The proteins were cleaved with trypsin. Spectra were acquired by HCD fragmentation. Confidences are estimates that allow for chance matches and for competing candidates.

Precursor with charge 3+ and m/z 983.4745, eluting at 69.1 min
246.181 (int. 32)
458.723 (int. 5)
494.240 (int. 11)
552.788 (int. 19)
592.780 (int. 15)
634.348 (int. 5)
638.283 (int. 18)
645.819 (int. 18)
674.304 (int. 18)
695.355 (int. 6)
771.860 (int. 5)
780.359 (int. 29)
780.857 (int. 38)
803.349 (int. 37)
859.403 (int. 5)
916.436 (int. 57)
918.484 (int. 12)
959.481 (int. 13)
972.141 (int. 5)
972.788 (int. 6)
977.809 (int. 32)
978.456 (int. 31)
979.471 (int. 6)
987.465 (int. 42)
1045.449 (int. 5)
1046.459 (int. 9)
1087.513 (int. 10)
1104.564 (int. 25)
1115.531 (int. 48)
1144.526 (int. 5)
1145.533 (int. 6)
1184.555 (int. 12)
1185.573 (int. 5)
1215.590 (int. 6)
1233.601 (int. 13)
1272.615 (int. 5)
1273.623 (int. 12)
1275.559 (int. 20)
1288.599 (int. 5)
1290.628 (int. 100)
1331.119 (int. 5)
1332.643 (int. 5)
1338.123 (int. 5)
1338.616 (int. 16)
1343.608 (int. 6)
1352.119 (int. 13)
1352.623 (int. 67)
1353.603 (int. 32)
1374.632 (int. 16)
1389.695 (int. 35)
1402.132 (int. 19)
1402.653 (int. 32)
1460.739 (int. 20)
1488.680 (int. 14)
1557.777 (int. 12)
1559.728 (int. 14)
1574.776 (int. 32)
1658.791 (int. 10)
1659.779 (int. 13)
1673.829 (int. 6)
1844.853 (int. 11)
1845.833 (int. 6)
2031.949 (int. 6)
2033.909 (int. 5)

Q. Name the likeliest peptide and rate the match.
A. RMAWEEIAQC[Carbamidomethyl]VNAVGEGEQRTGTEVK (99%)

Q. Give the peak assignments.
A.
ion	m/z
y2	246.181
b7++	458.723
b8++	494.240
y10++	552.788
y6	634.348
b10++	638.283
y12++	645.819
b5	674.304
y13++	695.355
b13++	780.359
b13++ isotope	780.857
b6	803.349
b7	916.436
a8	959.481
precursor-NH3+++	977.809
b8	987.465
y10	1104.564
b9	1115.531
y11-H2O	1215.590
y11	1233.601
y12-H2O	1272.615
y12-NH3	1273.623
b10	1275.559
y12	1290.628
y24++	1331.119
b24-NH3++	1343.608
b24++	1352.119
b11	1374.632
y13	1389.695
y14	1460.739
b12	1488.680
y15-NH3	1557.777
b13	1559.728
y15	1574.776
b14	1658.791
y16	1673.829
b16	1844.853

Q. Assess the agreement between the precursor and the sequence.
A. We calculate m/z 983.4712, so the error is +3.4 ppm.

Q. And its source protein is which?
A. Myb/SANT-like DNA-binding domain-containing protein 4 (MSANTD4, Q8NCY6), residues 45 to 70.

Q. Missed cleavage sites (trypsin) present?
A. It contains 2, located after R1 and R20.

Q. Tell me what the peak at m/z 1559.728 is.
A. The ion observed at m/z 1559.728 is b13. It represents the first 13 residues (RMAWEEIAQCVNA), charge 1+.